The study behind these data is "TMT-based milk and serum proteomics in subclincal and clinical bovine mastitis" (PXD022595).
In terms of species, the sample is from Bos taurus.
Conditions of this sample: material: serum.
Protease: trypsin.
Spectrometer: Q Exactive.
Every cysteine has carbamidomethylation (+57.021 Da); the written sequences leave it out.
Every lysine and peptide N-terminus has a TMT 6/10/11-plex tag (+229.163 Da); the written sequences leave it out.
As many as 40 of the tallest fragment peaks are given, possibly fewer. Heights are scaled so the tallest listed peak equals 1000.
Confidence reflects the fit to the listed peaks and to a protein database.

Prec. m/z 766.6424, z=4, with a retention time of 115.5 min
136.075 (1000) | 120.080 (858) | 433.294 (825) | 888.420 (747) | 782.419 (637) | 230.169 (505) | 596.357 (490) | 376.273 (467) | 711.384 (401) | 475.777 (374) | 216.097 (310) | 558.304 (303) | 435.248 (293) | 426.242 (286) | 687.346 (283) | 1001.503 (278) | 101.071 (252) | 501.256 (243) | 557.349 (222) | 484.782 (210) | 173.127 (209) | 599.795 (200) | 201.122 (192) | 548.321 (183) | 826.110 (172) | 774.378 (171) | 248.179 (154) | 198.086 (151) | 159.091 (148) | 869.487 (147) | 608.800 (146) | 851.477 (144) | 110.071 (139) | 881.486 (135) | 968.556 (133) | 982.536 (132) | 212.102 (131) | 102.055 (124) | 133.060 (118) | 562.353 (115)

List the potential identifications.
QAEESNLQSLVSQYFQTVADYGK (0.90)

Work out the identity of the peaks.
y1 at 376.273, y2 at 433.294, y3 at 596.357, y4 at 711.384, y5 at 782.419, y6 at 881.486, y7 at 982.536, b3 at 558.304, b4 at 687.346, b5 at 774.378, b6 at 888.420, b7 at 1001.503, int. SL-CO at 173.127, int. QS-H2O at 198.086, int. SL at 201.122, int. QS at 216.097, immonium Q at 101.071, immonium E at 102.055, immonium F at 120.080, immonium Y at 136.075, tag ion at 230.169